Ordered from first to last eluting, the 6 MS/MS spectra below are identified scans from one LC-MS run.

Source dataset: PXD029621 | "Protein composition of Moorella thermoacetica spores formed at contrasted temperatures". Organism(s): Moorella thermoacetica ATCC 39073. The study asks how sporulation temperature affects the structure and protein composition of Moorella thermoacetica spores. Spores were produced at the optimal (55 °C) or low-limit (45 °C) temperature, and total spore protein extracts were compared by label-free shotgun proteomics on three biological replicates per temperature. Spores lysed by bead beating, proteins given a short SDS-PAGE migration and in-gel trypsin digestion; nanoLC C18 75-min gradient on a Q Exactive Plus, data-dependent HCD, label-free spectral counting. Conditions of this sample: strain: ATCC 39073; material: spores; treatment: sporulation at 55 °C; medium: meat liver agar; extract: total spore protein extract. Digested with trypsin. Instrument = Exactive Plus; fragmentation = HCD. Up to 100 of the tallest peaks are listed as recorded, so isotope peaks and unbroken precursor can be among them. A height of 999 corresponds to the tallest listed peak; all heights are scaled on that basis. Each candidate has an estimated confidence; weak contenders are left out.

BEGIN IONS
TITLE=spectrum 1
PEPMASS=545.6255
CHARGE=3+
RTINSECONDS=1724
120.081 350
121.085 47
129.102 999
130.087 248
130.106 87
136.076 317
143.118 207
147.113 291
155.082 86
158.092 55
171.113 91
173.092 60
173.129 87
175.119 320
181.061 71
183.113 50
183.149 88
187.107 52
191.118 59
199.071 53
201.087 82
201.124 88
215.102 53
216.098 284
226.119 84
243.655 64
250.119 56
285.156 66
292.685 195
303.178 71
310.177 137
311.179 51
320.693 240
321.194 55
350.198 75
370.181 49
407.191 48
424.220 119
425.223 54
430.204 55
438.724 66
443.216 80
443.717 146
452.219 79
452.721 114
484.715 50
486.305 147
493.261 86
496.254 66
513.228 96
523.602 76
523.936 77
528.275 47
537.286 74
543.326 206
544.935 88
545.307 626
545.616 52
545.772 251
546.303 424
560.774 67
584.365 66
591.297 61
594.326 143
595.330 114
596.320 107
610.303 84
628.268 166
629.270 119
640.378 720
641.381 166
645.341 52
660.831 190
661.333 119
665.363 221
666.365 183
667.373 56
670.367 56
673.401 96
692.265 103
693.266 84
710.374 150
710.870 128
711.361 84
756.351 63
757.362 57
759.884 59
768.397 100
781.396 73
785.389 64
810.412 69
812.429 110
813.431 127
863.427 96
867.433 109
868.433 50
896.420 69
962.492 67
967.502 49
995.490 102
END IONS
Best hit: VDGRPIGN[Deamidated]GQPGPITR (firm, 99%)
Calculated monoisotopic mass: 1633.8536 Da; Error: +0.6 ppm; Measured neutral mass: 1633.855 Da
Peak annotations: 175.119 -> y1+, 486.305 -> y4+, 243.655 -> y4++, 543.326 -> y5+, 640.378 -> y6+, 320.693 -> y6++, 768.397 -> y15++, 215.102 -> b2+, 810.412 -> b8+, 867.433 -> b9+, 995.490 -> b10+, 158.092 -> y1-NH3+, 759.884 -> y15-NH3++, 187.107 -> a2+, 967.502 -> a10+, 321.194 -> y6++ 13C, 641.381 -> y6+ 13C, 868.433 -> b9+ 13C

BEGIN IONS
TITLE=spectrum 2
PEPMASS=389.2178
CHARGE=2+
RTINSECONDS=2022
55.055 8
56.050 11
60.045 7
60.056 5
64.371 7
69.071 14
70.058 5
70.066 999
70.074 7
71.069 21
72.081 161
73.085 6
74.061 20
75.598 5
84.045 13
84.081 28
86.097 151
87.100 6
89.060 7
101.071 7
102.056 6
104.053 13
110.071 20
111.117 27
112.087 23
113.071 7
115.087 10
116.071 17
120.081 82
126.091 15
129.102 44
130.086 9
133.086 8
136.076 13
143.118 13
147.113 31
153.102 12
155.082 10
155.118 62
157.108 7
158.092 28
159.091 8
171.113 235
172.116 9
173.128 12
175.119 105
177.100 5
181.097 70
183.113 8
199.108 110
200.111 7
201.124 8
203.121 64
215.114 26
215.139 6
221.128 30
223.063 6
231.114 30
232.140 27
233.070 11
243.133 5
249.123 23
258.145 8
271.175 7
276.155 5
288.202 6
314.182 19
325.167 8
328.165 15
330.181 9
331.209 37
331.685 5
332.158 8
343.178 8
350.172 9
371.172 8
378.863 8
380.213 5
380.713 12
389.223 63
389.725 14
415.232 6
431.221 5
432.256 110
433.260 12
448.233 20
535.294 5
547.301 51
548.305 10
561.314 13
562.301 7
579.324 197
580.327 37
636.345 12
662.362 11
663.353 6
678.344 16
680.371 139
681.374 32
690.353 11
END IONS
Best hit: PTFTVGR (firm, 99%)
Calculated monoisotopic mass: 776.4181 Da; Error: +3.8 ppm; Measured neutral mass: 776.421 Da; Peptide ends: one end was not made by the enzyme
Peak annotations: 175.119 -> y1+, 232.140 -> y2+, 331.209 -> y3+, 432.256 -> y4+, 579.324 -> y5+, 680.371 -> y6+, 199.108 -> b2+, 157.108 -> y1-H2O+, 158.092 -> y1-NH3+, 215.114 -> y2-NH3+, 314.182 -> y3-NH3+, 415.232 -> y4-NH3+, 561.314 -> y5-H2O+, 562.301 -> y5-NH3+, 662.362 -> y6-H2O+, 331.685 -> y6-H2O++, 181.097 -> b2-H2O+, 328.165 -> b3-H2O+, 171.113 -> a2+, 380.213 -> precursor-H2O++, 173.128 -> int(TV-CO), 183.113 -> int(TV-H2O), 201.124 -> int(TV), 221.128 -> int(TF-CO), 231.114 -> int(TF-H2O), 249.123 -> int(TF), 258.145 -> int(TVG), 332.158 -> int(TFT-H2O), 350.172 -> int(TFT), 70.066 -> Imm-P, 72.081 -> Imm-V, 74.061 -> Imm-T, 112.087 -> Imm-R-NH3, 120.081 -> Imm-F, 71.069 -> Imm-P 13C, 73.085 -> Imm-V 13C, 172.116 -> a2+ 13C, 200.111 -> b2+ 13C, 433.260 -> y4+ 13C, 580.327 -> y5+ 13C, 681.374 -> y6+ 13C

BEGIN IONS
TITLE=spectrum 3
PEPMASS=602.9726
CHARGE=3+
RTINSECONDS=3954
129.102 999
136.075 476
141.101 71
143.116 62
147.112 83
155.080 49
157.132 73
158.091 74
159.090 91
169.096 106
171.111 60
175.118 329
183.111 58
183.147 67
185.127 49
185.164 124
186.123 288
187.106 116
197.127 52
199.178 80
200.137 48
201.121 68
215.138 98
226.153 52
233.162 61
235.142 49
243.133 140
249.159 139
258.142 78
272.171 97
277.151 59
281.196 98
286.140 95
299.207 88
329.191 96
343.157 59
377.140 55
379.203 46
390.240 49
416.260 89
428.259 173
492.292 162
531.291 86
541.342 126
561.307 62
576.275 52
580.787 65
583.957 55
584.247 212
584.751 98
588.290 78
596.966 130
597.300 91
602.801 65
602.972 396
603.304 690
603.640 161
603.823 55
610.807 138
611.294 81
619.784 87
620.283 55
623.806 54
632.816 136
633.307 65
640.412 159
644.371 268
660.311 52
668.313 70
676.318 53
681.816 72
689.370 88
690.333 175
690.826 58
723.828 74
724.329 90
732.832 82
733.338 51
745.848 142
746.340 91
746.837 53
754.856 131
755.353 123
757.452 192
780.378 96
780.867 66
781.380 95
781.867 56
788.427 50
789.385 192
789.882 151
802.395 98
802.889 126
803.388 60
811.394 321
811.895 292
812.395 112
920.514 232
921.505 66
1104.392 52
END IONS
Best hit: GKLEDLTGWEVIVGPR, carrying a calcium ion in place of two protons (+37.947 Da) at an undetermined site (good, 90%)
Measured neutral mass: 1805.896 Da
Peak annotations: 175.118 -> y1+, 272.171 -> y2+, 329.191 -> y3+, 428.259 -> y4+, 541.342 -> y5+, 640.412 -> y6+, 576.275 -> y10++, 632.816 -> y11++, 754.856 -> y13++, 811.394 -> y14++, 186.123 -> b2+, 299.207 -> b3+, 379.203 -> b7++, 584.247 -> b10++, 690.333 -> b12++, 158.091 -> y1-NH3+, 789.385 -> y7-H2O+, 623.806 -> y11-H2O++, 745.848 -> y13-H2O++, 746.340 -> y13-NH3++, 802.395 -> y14-H2O++, 802.889 -> y14-NH3++, 169.096 -> b2-NH3+, 281.196 -> b3-H2O+, 141.101 -> b3-H2O++, 681.816 -> b12-NH3++, 596.966 -> precursor-H2O+++, 602.972 -> precursor+++, 159.090 -> Imm-W, 584.751 -> b10++ 13C, 597.300 -> precursor-H2O+++ 13C, 603.304 -> precursor+++ 13C, 603.640 -> precursor+++ 13C2, 746.837 -> y13-NH3++ 13C, 755.353 -> y13++ 13C, 803.388 -> y14-NH3++ 13C, 811.895 -> y14++ 13C, 812.395 -> y14++ 13C2

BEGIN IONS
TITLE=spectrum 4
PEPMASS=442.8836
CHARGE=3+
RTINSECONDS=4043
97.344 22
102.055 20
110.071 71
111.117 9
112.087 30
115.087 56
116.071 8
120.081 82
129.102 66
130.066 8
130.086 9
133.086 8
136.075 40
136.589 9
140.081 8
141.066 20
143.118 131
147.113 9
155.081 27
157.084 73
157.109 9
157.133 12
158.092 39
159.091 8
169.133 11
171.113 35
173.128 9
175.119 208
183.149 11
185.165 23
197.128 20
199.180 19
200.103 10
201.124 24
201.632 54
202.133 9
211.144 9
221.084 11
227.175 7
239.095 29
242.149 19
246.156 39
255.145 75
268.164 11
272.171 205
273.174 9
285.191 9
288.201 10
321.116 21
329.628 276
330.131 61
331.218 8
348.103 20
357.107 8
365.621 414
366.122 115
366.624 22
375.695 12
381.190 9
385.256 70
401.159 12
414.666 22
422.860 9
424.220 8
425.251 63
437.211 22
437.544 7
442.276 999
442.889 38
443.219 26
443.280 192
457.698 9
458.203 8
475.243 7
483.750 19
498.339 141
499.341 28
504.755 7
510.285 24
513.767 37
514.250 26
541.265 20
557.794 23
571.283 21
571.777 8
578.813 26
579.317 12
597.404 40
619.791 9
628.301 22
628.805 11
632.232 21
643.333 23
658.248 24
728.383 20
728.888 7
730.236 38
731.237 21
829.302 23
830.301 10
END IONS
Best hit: ANDYLDVLIPR plus a calcium ion in place of two protons (+37.947 Da), site not determined (good, 90%)
Measured neutral mass: 1325.629 Da
Peak annotations: 175.119 -> y1+, 272.171 -> y2+, 136.589 -> y2++, 385.256 -> y3+, 498.339 -> y4+, 597.404 -> y5+, 375.695 -> y6++, 513.767 -> y8++, 571.283 -> y9++, 381.190 -> y9+++, 628.301 -> y10++, 730.236 -> b6+, 829.302 -> b7+, 157.109 -> y1-H2O+, 255.145 -> y2-NH3+, 619.791 -> y10-NH3++, 158.092 -> a2+, 437.211 -> precursor-NH3+++, 112.087 -> Imm-R-NH3, 136.075 -> Imm-Y, 273.174 -> y2+ 13C, 437.544 -> precursor-NH3+++ 13C, 499.341 -> y4+ 13C, 628.805 -> y10++ 13C, 731.237 -> b6+ 13C, 830.301 -> b7+ 13C

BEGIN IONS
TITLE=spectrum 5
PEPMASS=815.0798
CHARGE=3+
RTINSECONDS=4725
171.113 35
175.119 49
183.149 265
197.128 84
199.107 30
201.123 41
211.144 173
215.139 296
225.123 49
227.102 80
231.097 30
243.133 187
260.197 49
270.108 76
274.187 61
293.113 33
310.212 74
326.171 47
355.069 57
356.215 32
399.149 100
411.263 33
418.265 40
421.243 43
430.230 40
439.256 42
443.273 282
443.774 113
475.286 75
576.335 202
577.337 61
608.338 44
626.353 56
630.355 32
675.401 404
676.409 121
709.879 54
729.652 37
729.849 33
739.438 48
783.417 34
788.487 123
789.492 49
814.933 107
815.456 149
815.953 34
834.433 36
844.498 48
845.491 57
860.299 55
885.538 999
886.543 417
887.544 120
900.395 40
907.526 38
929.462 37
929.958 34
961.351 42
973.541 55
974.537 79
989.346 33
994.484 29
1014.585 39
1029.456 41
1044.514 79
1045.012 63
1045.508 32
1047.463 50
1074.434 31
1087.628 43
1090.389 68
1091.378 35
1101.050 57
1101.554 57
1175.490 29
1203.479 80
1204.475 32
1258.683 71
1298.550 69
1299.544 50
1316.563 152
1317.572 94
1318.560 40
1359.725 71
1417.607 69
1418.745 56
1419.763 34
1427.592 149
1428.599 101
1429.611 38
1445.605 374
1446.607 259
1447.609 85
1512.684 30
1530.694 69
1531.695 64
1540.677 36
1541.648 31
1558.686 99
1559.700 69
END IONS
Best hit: ELLTEYEFPGDEIPIVTGSALK, carrying a sodium ion in place of a proton (+21.982 Da) at an undetermined site (good, 90%)
Measured neutral mass: 2442.218 Da
Peak annotations: 260.197 -> y2+, 418.265 -> y4+, 475.286 -> y5+, 576.335 -> y6+, 675.401 -> y7+, 788.487 -> y8+, 885.538 -> y9+, 443.273 -> y9++, 1418.745 -> y14+, 709.879 -> y14++, 783.417 -> y15++, 929.462 -> y17++, 1044.514 -> y19++, 1101.050 -> y20++, 243.133 -> b2+, 356.215 -> b3+, 1316.563 -> b11+, 1445.605 -> b12+, 1558.686 -> b13+, 201.123 -> y4-NH3++, 225.123 -> b2-H2O+, 439.256 -> b4-H2O+, 1298.550 -> b11-H2O+, 1427.592 -> b12-H2O+, 1540.677 -> b13-H2O+, 215.139 -> a2+, 1417.607 -> a12+, 1530.694 -> a13+, 183.149 -> int(IP-CO), 211.144 -> int(IP), 231.097 -> int(TE), 293.113 -> int(EY), 310.212 -> int(PIV), 411.263 -> int(PIVT), 443.774 -> y9++ 13C, 577.337 -> y6+ 13C, 676.409 -> y7+ 13C, 789.492 -> y8+ 13C, 886.543 -> y9+ 13C, 887.544 -> y9+ 13C2, 929.958 -> y17++ 13C, 1045.012 -> y19++ 13C, 1045.508 -> y19++ 13C2, 1101.554 -> y20++ 13C, 1299.544 -> b11-H2O+ 13C, 1317.572 -> b11+ 13C, 1428.599 -> b12-H2O+ 13C, 1429.611 -> b12-H2O+ 13C2, 1446.607 -> b12+ 13C, 1447.609 -> b12+ 13C2, 1531.695 -> a13+ 13C, 1559.700 -> b13+ 13C

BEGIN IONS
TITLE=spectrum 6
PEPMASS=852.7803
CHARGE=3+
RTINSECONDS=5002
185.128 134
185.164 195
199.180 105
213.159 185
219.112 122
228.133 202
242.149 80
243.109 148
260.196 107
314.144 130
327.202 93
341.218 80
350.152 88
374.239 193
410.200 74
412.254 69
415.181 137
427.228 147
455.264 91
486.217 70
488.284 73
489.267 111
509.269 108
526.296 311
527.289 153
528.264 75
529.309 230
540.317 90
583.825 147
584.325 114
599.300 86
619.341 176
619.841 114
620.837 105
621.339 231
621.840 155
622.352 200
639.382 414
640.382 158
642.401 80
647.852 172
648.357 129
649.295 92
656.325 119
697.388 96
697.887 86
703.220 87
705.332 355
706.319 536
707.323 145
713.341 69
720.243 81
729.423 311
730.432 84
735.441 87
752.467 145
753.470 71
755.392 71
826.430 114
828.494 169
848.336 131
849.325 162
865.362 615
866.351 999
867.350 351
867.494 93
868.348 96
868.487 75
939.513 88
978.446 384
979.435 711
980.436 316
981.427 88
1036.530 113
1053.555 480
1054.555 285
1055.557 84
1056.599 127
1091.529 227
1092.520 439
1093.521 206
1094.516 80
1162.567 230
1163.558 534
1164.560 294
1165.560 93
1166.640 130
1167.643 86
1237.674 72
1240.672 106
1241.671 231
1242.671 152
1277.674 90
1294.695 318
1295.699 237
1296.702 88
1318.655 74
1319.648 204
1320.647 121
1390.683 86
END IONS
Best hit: VLNQAILDGELAGVALIC[Carbamidomethyl]GC[Carbamidomethyl]N[Deamidated]NLK (good, 95%)
Calculated monoisotopic mass: 2555.3087 Da; Error: +4.0 ppm; Measured neutral mass: 2555.319 Da
Peak annotations: 260.196 -> y2+, 374.239 -> y3+, 489.267 -> y4+, 649.295 -> y5+, 706.319 -> y6+, 866.351 -> y7+, 979.435 -> y8+, 1092.520 -> y9+, 1163.558 -> y10+, 1319.648 -> y12+, 1390.683 -> y13+, 213.159 -> b2+, 327.202 -> b3+, 455.264 -> b4+, 526.296 -> b5+, 639.382 -> b6+, 752.467 -> b7+, 867.494 -> b8+, 1053.555 -> b10+, 1166.640 -> b11+, 1237.674 -> b12+, 1294.695 -> b13+, 849.325 -> y7-NH3+, 509.269 -> b5-NH3+, 622.352 -> b6-NH3+, 735.441 -> b7-NH3+, 1036.530 -> b10-NH3+, 1277.674 -> b13-NH3+, 185.164 -> a2+, 185.128 -> int(AI), 228.133 -> int(LN), 242.149 -> int(LAG), 243.109 -> int(NQ), 314.144 -> int(NQA), 341.218 -> int(LAGV), 415.181 -> int(LDGE), 427.228 -> int(LNQA), 640.382 -> b6+ 13C, 707.323 -> y6+ 13C, 753.470 -> b7+ 13C, 867.350 -> y7+ 13C, 868.348 -> y7+ 13C2, 980.436 -> y8+ 13C, 1054.555 -> b10+ 13C, 1055.557 -> b10+ 13C2, 1093.521 -> y9+ 13C, 1094.516 -> y9+ 13C2, 1164.560 -> y10+ 13C, 1165.560 -> y10+ 13C2, 1167.643 -> b11+ 13C, 1295.699 -> b13+ 13C, 1296.702 -> b13+ 13C2, 1320.647 -> y12+ 13C